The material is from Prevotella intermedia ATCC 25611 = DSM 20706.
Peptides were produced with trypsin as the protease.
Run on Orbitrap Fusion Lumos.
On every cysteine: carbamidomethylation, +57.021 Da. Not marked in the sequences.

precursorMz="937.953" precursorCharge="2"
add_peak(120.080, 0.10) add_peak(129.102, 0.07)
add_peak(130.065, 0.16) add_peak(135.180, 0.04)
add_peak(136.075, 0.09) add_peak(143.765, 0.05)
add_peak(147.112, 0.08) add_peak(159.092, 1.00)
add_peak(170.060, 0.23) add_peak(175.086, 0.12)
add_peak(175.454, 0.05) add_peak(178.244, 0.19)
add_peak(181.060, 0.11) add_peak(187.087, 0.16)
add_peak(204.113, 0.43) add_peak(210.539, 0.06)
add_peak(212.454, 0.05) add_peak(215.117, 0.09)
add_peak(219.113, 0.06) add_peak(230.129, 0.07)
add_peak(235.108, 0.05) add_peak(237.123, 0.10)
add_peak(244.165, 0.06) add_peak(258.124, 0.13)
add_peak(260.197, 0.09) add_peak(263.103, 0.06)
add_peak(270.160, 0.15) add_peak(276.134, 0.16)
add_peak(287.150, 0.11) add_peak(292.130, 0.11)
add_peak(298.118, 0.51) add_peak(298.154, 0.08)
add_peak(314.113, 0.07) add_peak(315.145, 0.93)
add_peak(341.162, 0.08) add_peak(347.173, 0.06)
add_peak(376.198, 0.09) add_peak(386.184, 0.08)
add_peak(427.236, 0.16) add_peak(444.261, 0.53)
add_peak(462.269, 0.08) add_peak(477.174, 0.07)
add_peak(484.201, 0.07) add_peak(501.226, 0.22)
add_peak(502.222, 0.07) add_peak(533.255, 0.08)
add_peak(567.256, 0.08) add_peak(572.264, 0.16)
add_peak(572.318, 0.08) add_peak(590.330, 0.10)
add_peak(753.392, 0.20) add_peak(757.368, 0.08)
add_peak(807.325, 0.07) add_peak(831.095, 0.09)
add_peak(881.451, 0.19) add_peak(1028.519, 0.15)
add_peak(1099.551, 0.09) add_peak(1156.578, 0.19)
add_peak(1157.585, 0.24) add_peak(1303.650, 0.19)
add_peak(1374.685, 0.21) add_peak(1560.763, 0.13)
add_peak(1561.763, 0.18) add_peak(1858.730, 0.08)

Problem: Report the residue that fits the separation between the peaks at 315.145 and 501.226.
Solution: The residue matching the gap of 186.081 is tryptophan (W), residue mass 186.079.

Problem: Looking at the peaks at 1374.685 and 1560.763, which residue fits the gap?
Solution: The residue mass of tryptophan (W) is 186.079, which matches the gap of 186.078.

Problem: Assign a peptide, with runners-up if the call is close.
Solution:
* WQWAFGAFGAYQW(ox)LK, 90%

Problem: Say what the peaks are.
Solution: F immonium (120.080), y1-H2O+ (129.102), Y immonium (136.075), y1+ (147.112), W immonium (159.092), internal AF (219.113), internal WA-CO (230.129), internal AY (235.108), internal WA (258.124), y2+ (260.197), internal AFG (276.134), a2+ (287.150), internal YQ (292.130), b2-NH3+ (298.118), b2+ (315.145), internal AFGA (347.173), internal QWA (386.184), y3-H2O+ (444.261), y3+ (462.269), b3-NH3+ (484.201), b3+ (501.226), internal QWAF (533.255), b4+ (572.264), y4-H2O+ (572.318), y4+ (590.330), y5+ (753.392), y7+ (881.451), y8+ (1028.519), y9+ (1099.551), y10+ (1156.578), y10+ isotope (1157.585), y11+ (1303.650), y12+ (1374.685), y13+ (1560.763), y13+ isotope (1561.763)

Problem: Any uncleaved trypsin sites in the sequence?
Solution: No missed cleavages.

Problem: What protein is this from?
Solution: TonB-dependent receptor (CLI71_08010, A0A2A6EEY0), residues 364 to 378 (shared; other genes: 12).

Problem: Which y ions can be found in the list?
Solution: y1, y2, y3, y4, y5, y7, y8, y9, y10, y11, y12 and y13.

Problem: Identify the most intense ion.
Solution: The peak at m/z 159.092 comes from W immonium, that is, the immonium ion of tryptophan.